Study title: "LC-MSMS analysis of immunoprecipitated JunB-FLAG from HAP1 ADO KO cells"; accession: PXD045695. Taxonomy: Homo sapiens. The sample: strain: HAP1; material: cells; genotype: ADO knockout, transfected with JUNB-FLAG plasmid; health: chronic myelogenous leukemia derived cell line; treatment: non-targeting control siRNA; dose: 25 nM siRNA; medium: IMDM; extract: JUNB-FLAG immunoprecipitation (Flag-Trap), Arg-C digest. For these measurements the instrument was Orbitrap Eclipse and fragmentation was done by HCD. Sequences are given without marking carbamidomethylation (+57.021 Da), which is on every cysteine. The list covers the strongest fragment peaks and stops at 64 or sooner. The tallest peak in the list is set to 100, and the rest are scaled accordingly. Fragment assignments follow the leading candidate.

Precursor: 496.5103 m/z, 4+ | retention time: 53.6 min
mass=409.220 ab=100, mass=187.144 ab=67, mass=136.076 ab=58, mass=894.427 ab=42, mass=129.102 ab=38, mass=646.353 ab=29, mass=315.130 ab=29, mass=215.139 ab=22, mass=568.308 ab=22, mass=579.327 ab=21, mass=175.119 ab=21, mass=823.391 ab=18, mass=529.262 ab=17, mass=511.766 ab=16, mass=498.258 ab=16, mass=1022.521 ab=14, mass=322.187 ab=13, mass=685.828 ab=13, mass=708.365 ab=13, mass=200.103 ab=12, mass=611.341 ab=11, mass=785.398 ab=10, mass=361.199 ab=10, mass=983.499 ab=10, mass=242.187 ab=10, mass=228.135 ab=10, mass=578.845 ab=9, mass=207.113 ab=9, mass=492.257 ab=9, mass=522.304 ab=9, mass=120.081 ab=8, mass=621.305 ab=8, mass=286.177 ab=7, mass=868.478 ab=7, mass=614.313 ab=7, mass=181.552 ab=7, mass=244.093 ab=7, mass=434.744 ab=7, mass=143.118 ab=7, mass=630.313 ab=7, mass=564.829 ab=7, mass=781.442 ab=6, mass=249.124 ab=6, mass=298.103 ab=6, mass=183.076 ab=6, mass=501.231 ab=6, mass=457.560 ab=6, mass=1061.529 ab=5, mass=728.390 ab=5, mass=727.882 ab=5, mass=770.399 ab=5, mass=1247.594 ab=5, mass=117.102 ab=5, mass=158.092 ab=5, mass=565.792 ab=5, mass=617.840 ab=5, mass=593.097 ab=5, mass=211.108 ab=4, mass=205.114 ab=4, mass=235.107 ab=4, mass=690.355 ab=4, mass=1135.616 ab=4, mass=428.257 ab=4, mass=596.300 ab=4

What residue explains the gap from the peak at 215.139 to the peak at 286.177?
The spacing comes out at 71.038. That corresponds to alanine (A), residue mass 71.037.

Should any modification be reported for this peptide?
No, there is none to report.

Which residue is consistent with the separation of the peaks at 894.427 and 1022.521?
A residue mass of 128.095, that of lysine (K), matches the observed gap of 128.094.

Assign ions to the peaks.
| m/z | ion |
|---|---|
| 175.119 | y1 |
| 322.187 | y2 |
| 409.220 | y3 |
| 205.114 | y3²⁺ |
| 522.304 | y4 |
| 579.327 | y5 |
| 708.365 | y6 |
| 823.391 | y7 |
| 894.427 | y8 |
| 1022.521 | y9 |
| 511.766 | y9²⁺ |
| 1135.616 | y10 |
| 568.308 | y10²⁺ |
| 617.840 | y11²⁺ |
| 646.353 | y12²⁺ |
| 727.882 | y13²⁺ |
| 785.398 | y14²⁺ |
| 215.139 | b2 |
| 286.177 | b3 |
| 529.262 | b5 |
| 158.092 | y1-NH3 |
| 690.355 | y6-H2O |
| 187.144 | a2 |
| 492.257 | p-NH3⁴⁺ |
| 200.103 | internal AQ |
| 207.113 | internal SF-CO |
| 235.107 | internal SF |
| 242.187 | internal LK |
| 244.093 | internal QD |
| 315.130 | internal AQD |
| 120.081 | imm(F) |
| 136.076 | imm(Y) |
| 728.390 | y13²⁺ isotope |

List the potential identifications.
1. TIAQDYGVLKADEGISFR (confidence 99%)
Probable second peptide in the scan: VQEFDSGLLHWR, 3+, precursor 496.25. Ions: b2 228.135, y2 361.199, y3 498.258, y4 611.341, y6 781.442, y7 868.478, y8 983.499